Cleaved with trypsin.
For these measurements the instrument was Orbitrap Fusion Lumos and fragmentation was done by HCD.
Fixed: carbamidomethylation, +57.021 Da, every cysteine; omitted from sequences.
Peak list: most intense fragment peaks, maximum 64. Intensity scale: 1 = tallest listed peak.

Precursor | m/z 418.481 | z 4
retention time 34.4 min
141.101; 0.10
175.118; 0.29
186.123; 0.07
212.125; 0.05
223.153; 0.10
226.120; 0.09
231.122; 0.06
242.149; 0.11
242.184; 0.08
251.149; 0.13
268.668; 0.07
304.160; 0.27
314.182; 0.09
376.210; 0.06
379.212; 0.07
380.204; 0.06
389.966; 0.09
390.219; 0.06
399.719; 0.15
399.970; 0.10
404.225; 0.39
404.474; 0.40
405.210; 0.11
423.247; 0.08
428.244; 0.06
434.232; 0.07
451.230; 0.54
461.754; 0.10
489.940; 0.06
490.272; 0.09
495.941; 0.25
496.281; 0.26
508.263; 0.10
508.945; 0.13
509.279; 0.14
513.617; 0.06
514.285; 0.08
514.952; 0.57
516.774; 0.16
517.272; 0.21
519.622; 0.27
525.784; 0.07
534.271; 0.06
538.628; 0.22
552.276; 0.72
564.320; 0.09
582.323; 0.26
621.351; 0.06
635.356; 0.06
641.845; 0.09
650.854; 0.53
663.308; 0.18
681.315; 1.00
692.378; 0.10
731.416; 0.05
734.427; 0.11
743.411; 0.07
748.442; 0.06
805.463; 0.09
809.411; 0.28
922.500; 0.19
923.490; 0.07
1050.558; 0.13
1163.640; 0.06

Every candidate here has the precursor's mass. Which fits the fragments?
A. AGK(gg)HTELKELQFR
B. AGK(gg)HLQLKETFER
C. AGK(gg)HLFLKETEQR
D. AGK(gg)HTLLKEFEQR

AGK(gg)HLQLKETFER (B). Looking at matched b and y ions, we get 9 for A, 19 for B, 10 for C and 7 for D.

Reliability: 99%
Labelled peaks:
175.118	y1
223.153	int(HL-CO)
226.120	y3^2
242.149	int(LQ)
242.184	int(LK)
251.149	int(HL)
304.160	y2
379.212	int(HLQ)
380.204	int(K(gg)H)
405.210	y6^2
434.232	y10^3
451.230	y3
461.754	y7^2
508.263	b4
514.952	y11^3
516.774	y8-H2O^2
517.272	y8-NH3^2
525.784	y8^2
534.271	y4-H2O
552.276	y4
582.323	y9^2
621.351	b5
641.845	y10-H2O^2
650.854	y10^2
663.308	y5-H2O
681.315	y5
809.411	y6
922.500	y7
1050.558	y8
1163.640	y9